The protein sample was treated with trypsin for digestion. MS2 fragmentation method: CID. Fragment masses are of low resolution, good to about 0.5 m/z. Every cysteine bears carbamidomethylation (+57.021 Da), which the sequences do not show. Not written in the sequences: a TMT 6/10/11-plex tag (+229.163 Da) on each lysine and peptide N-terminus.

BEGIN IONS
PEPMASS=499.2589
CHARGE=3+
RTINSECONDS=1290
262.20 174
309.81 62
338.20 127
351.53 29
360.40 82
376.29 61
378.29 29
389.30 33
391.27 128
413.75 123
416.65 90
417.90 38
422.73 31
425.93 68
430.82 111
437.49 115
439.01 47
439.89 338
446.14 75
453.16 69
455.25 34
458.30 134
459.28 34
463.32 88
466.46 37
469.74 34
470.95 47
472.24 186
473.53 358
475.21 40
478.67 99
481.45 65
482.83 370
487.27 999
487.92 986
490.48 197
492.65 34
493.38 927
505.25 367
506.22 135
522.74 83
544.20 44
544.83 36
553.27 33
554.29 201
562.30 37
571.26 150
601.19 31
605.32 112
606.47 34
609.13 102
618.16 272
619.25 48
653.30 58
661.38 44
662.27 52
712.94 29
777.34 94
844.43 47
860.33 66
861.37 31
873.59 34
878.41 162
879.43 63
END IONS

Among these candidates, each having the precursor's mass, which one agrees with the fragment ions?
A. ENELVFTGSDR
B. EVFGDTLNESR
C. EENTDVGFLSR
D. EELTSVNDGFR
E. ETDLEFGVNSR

B. Matched b and y ion counts: 2 for A, 13 for B, 4 for C, 3 for D and 3 for E.

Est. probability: 0.99
Marked peaks: 262.20 [y2], 309.81 [y5^2+], 360.40 [y6^2+], 389.30 [b5^2+], 391.27 [y3], 430.82 [b6-H2O^2+], 439.89 [b6^2+], 458.30 [b2], 459.28 [b2 isotope], 487.27 [b7-H2O^2+], 493.38 [precursor-H2O^3+], 505.25 [y4], 506.22 [y4 isotope], 553.27 [b8^2+], 605.32 [b3], 606.47 [b3 isotope], 618.16 [y5 or b9^2+], 661.38 [b10^2+], 662.27 [b4], 777.34 [b5], 878.41 [b6], 879.43 [b6 isotope]